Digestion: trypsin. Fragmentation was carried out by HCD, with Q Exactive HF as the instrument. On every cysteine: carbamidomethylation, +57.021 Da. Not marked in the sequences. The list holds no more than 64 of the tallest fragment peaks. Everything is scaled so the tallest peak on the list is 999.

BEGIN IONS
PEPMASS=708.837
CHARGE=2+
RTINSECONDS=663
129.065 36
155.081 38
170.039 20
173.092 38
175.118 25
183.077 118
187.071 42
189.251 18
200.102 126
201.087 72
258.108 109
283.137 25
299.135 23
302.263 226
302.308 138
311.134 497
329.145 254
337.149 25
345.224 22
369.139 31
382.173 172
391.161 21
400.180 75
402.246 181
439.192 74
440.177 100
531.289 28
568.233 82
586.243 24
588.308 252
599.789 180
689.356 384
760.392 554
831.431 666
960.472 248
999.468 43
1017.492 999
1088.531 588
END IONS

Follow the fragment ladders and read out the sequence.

From precursor m/z 708.837 and charge 2+, the neutral mass comes to 1415.659 Da.

Starting from water plus a proton (19.018), the y series reads from the C-terminus:
y1 175.118: +156.100 = R
y3 345.224: +170.106 = possibly A + V, or G + L/I
y4 402.246: +57.022 = G
y5 531.289: +129.043 = E
y6 588.308: +57.019 = G
y7 689.356: +101.048 = T
y8 760.392: +71.036 = A
y9 831.431: +71.039 = A
y10 960.472: +129.041 = E
y11 1017.492: +57.020 = G
y12 1088.531: +71.039 = A
Difference between MH+ and the last y ion: 328.14 = unidentified residues

With a proton (1.007) as the starting point, the b ladder from the N-terminus reads:
b2 201.087: +200.080 = possibly A + E
b3 329.145: +128.058 = Q
b4 400.180: +71.035 = A
b? 586.243: +186.063 = possibly W, or A + D, or E + G

Result: [200.080]QAGEAATGEG[170.106]R, incomplete where a mass is shown.

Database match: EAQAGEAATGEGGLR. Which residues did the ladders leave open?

The gap of 200.080 is EA, calculated 200.080.
The gap of 170.106 is GL, calculated 170.106.
The whole peptide comes to 1415.664 Da, against 1415.659 measured.

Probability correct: 0.99
Marked peaks:
175.118: y1+
345.224: y3+
402.246: y4+
531.289: y5+
588.308: y6+
689.356: y7+
760.392: y8+
831.431: y9+
960.472: y10+
1017.492: y11+
1088.531: y12+
201.087: b2+
329.145: b3+
400.180: b4+
586.243: b6+
599.789: y13-H2O++
183.077: b2-H2O+
311.134: b3-H2O+
382.173: b4-H2O+
439.192: b5-H2O+
440.177: b5-NH3+
568.233: b6-H2O+
173.092: a2+
129.065: int AG
187.071: int GE
200.102: int AQ
258.108: int AGE